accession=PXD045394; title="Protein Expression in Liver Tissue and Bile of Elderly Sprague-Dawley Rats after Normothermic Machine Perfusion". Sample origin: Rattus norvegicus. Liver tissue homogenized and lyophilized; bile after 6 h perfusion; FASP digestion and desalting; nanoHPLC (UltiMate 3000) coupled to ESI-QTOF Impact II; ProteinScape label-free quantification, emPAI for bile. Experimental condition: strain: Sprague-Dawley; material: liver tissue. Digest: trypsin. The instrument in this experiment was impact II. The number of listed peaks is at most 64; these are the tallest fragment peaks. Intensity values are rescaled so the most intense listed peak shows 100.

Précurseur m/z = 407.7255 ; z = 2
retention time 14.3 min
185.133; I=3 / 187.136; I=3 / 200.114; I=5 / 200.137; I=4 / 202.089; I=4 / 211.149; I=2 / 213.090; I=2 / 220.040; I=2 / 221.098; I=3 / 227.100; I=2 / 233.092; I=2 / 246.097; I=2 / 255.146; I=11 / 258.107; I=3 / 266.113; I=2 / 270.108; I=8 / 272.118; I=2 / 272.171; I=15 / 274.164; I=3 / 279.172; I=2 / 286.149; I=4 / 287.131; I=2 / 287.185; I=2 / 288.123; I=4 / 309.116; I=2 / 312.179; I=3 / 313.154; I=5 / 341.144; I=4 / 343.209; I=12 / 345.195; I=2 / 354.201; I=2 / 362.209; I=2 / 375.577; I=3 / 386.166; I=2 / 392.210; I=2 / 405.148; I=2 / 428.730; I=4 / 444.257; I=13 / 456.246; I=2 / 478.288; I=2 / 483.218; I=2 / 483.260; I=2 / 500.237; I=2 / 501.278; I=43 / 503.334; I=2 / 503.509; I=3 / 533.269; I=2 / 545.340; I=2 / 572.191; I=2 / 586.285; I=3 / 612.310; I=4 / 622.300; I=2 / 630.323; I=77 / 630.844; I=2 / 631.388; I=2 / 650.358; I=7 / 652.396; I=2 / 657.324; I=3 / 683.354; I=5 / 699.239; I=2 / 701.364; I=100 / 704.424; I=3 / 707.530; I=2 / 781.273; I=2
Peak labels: [(272.171, "y2"), (343.209, "y3"), (444.257, "y4"), (501.278, "y5"), (630.323, "y6"), (701.364, "y7"), (255.146, "y2-NH3"), (483.260, "y5-H2O"), (612.310, "y6-H2O"), (683.354, "y7-H2O"), (258.107, "AEG internal")]
Sequence: IAEGTAPR (99%)
Formula: C34H59N11O12
Monoisotopic mass: 813.4345 Da
Error: +2.4 ppm
Bond coverage: 6 of 7
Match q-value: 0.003